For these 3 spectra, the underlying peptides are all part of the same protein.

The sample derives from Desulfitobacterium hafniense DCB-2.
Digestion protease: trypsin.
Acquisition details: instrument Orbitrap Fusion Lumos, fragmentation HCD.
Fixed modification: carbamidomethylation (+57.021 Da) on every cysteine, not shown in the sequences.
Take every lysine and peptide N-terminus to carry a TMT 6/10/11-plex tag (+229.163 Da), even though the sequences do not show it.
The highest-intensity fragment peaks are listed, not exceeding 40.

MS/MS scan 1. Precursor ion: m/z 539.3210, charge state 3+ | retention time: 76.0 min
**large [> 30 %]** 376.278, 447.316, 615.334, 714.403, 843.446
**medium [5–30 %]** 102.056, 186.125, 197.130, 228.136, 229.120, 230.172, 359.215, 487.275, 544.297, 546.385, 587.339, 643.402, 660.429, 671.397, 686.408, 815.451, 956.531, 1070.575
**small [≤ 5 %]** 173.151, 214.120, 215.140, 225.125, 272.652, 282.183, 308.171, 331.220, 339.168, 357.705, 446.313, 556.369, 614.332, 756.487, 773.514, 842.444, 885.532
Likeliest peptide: EQGAVEINVAK, probability 99%
What each peak is: 102.056 [E immonium], 186.125 [internal NV-28], 214.120 [internal NV], 228.136 [internal IN], 229.120 [internal VE], 230.172 [tag ion], 331.220 [a1], 359.215 [b1], 376.278 [y1], 447.316 [y2], 487.275 [b2], 544.297 [b3], 546.385 [y3], 587.339 [a4], 615.334 [b4], 643.402 [y4-17], 660.429 [y4], 686.408 [a5], 714.403 [b5], 756.487 [y5-17], 773.514 [y5], 815.451 [a6], 843.446 [b6], 885.532 [y6-17], 956.531 [b7], 1070.575 [b8]

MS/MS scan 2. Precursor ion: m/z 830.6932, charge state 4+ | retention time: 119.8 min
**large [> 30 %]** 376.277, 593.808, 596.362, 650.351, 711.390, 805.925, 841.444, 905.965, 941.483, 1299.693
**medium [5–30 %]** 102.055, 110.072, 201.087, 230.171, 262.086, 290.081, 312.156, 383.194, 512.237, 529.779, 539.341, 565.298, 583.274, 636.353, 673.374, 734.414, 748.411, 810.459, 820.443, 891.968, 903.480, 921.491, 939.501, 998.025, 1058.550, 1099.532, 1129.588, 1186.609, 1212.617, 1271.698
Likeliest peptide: TVENFTHAGLPVDAEAILLCEVDGYK, probability 99%
What each peak is: 102.055 [E immonium], 110.072 [H immonium], 201.087 [internal AE], 230.171 [tag ion], 262.086 [internal CE-28], 290.081 [internal CE], 312.156 [internal PVD], 376.277 [y1], 383.194 [internal PVDA], 512.237 [internal PVDAE], 529.779 [b7(2+)], 539.341 [y2], 565.298 [b8(2+)], 583.274 [internal PVDAEA], 593.808 [b9(2+)], 596.362 [y3], 650.351 [b10(2+)], 673.374 [b4], 711.390 [y4], 748.411 [b12(2+)], 805.925 [b13(2+)], 810.459 [y5], 820.443 [b5], 841.444 [b14(2+)], 903.480 [b6-18], 905.965 [b15(2+)], 921.491 [b6], 939.501 [y6], 941.483 [b16(2+)], 998.025 [b17(2+)], 1058.550 [b7], 1099.532 [y7], 1129.588 [b8], 1186.609 [b9], 1212.617 [y8], 1271.698 [a10], 1299.693 [b10]

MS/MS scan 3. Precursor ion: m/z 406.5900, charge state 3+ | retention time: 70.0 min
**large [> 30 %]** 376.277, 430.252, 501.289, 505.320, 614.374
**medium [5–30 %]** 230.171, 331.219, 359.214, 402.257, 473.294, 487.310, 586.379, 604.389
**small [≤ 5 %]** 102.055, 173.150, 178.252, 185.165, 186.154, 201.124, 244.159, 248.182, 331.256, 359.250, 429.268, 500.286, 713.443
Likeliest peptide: EAALVEK, probability 99%
What each peak is: 102.055 [E immonium], 230.171 [tag ion], 244.159 [y2-18(2+)], 331.219 [a1], 359.214 [b1], 359.250 [y1-17], 376.277 [y1], 402.257 [a2], 430.252 [b2], 473.294 [a3], 487.310 [y2-18], 501.289 [b3], 505.320 [y2], 586.379 [y3-18], 604.389 [y3], 614.374 [b4], 713.443 [b5]

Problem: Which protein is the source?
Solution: FAD linked oxidase domain protein (Dhaf_4518, B8FWM1).

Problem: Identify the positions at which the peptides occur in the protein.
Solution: TVENFTHAGLPVDAEAILLCEVDGYK (261-286), EAALVEK (292-298), EQGAVEINVAK (302-312).

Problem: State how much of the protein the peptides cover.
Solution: They account for 44 of the protein's 462 residues (10%).